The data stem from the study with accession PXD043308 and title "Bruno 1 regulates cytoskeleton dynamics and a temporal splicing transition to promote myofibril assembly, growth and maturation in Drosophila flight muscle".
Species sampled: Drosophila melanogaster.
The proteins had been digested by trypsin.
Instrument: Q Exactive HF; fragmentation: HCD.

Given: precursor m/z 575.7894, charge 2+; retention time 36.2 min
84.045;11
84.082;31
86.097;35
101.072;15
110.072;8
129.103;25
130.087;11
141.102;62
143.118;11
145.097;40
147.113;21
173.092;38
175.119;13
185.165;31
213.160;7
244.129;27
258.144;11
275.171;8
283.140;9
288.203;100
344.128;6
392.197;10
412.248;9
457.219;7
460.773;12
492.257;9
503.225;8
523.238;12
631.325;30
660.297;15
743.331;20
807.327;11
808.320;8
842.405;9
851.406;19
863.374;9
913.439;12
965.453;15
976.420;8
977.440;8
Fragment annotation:
175.12 → y1 +R
288.20 → y2 +I
631.33 → y5 +PMD
851.41 → y7 +GY
965.45 → y8 +N
863.37 → b7
283.14 → b2-NH3
503.23 → b4-NH3
344.13 → PMD internal
86.10 → imm. L/I
Interpretation: K[Carbamidomethyl]NGYPMDIR
How sure: 0.80
Competing matches: [Carbamidomethyl]-KNGYPMDIR (0.05)
Same sequence; the site is what is uncertain.
Protein: Aconitate hydratase, mitochondrial (mAcon1, Q9VIE8)
Residues: 378-386
Species: Drosophila melanogaster